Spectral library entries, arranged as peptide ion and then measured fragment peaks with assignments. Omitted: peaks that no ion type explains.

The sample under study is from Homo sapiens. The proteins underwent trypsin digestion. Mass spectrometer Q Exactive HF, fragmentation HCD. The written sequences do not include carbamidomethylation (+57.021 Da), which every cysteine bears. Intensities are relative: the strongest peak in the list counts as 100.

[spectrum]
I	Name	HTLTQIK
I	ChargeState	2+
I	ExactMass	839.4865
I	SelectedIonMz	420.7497
|MZ|relative abundance|annotation|
|:---|:---|:---|
|129.102|100|y1-H2O|
|130.086|50|y1-NH3|
|147.113|57|y1|
|221.103|19|b2-H2O|
|239.113|44|b2|
|260.197|36|y2|
|325.185|10|int. LTQ-H2O|
|343.198|10|int. LTQ|
|352.198|12|b3|
|371.229|12|y3-NH3|
|411.745|61|prec-H2O²⁺|
|435.234|13|b4-H2O|
|453.244|12|b4|
|489.305|14|y4|
|563.293|21|b5-H2O|
|581.305|25|b5|
|602.385|14|y5|
|676.377|10|b6-H2O|
|703.437|36|y6|
P(correct): 99%